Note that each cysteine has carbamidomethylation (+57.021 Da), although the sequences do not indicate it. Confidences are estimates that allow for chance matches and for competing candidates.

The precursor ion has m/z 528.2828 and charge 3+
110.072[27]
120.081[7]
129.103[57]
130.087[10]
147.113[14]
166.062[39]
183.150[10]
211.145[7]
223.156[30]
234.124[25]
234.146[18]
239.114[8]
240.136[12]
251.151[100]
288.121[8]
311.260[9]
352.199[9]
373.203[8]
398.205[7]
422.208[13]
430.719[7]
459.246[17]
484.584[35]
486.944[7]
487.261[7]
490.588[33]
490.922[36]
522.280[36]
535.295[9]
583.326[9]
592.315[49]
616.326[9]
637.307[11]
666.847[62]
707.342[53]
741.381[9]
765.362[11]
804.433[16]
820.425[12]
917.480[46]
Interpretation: IHTGEKPLN[Deamidated]GIGMSK
Reliability: 0.99
Other possibilities: none in contention
Modifications: deamidation on N9; Molecular formula: C68H115N19O22S; Calculated monoisotopic mass: 1581.8185 Da; Bond coverage: 11 of 14; Protein match: Zinc finger protein 3 (ZNF3, P17036); Organism: Homo sapiens; Measured neutral mass: 1581.827 Da; Residues whose order the peaks leave open: G4-K6, G12-M13
Peak annotations:
y1: 147.113
y2: 234.146
y4: 422.208
y5: 535.295
y6: 592.315
y7: 707.342
y8: 820.425
y9: 917.480
y9 2+: 459.246
y12 2+: 616.326
y13 2+: 666.847
y14 3+: 490.588
b2: 251.151
b3: 352.199
y1-H2O: 129.103
y1-NH3: 130.087
b7-H2O 2+: 373.203
b9-H2O 2+: 487.261
a2: 223.156
prec-H2O 3+: 522.280
internal PL-CO: 183.150
internal PL: 211.145
internal HT: 239.114
internal TGE: 288.121
immonium H: 110.072
y14 3+ 13C: 490.922

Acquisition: Sampled organism(s): Homo sapiens. Proteins were subjected to digestion with trypsin. Fragment ions were generated by HCD.